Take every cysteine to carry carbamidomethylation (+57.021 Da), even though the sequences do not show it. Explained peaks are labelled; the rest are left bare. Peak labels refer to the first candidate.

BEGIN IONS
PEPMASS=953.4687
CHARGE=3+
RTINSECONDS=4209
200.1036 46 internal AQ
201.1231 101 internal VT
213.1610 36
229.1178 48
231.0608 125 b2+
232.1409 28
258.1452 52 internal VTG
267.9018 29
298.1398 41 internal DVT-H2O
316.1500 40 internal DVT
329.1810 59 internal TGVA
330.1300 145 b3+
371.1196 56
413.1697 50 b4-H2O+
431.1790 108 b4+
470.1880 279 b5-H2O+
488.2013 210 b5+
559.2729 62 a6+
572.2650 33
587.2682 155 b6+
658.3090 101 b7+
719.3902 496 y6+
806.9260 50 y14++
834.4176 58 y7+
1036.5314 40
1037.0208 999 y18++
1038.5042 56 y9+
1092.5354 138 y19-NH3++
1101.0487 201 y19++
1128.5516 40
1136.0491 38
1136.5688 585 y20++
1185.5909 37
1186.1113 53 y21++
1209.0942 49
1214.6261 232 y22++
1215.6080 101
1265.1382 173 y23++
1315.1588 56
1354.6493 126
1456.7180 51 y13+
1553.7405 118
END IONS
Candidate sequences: {"DDVTGVAQPSFERPHALGFN[Deamidated]TMLQAR": 0.90}
Chemical formula: C124H192N36O40S; Calculated monoisotopic mass: 2857.3817 Da; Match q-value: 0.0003; Protein: DUF1302 domain-containing protein (MXAN_2659, Q1D8Z5); Species: Myxococcus xanthus; Residues the ladder does not order: P9-E12, P14-L17, G18-F19, T21-R26

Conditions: Sample origin: Myxococcus xanthus DK 1622. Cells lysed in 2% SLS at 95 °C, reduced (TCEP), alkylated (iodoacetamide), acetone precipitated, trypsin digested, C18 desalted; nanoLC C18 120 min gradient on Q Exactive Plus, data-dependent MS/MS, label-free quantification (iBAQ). Recorded for this sample: strain: DK1622 derivative. The proteins underwent trypsin digestion.